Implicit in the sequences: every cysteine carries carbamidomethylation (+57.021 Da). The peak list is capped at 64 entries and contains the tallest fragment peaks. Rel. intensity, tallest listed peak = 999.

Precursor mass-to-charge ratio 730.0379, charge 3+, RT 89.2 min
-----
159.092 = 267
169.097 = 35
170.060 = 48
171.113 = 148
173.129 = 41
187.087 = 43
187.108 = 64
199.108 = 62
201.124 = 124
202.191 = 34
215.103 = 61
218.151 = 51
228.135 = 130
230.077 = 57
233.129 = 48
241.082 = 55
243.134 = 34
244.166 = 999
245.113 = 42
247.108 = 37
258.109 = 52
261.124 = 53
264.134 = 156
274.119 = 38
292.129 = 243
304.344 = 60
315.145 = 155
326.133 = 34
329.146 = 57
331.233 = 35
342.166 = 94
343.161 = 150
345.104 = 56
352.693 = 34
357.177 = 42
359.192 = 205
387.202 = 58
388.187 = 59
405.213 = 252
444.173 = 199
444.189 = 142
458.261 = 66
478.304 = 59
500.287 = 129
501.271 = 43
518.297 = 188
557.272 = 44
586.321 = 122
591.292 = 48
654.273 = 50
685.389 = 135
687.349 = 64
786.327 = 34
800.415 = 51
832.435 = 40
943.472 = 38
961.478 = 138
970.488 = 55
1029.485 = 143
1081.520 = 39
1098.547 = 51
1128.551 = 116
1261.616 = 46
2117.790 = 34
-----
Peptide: QYIIWQEVVDNDVQVDPK, 99%
Mods: none | Theoretical neutral mass: 2187.0848 Da | Precursor mass error: +3.2 ppm
Labelled peaks: 244.17 = y2; 159.09 = immonium W; 405.21 = b3; 292.13 = b2; 359.19 = y3; 444.17 = VDND internal; 518.30 = b4; 264.13 = a2; 315.15 = WQ internal; 343.16 = DVQ internal; 1029.49 = y9; 444.19 = WQE internal; 961.48 = b7; 685.39 = y6; 228.14 = VQ internal; 500.29 = b4-H2O; 586.32 = y5; 1128.55 = y10; 342.17 = y3-NH3; 458.26 = y4; 687.35 = b5-NH3; 187.11 = VD-CO internal; 215.10 = VD internal; 388.19 = b3-NH3; 387.20 = b3-H2O; 230.08 = DN internal; 329.15 = VDN internal; 345.10 = DND internal; 258.11 = QE internal; 800.42 = y7; 557.27 = IWQE internal; 501.27 = b4-NH3; 357.18 = QEV internal; 832.44 = b6; 274.12 = b2-H2O; 943.47 = b7-H2O

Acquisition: Enzyme used for proteolysis: trypsin. Mass spectrometer: Q Exactive.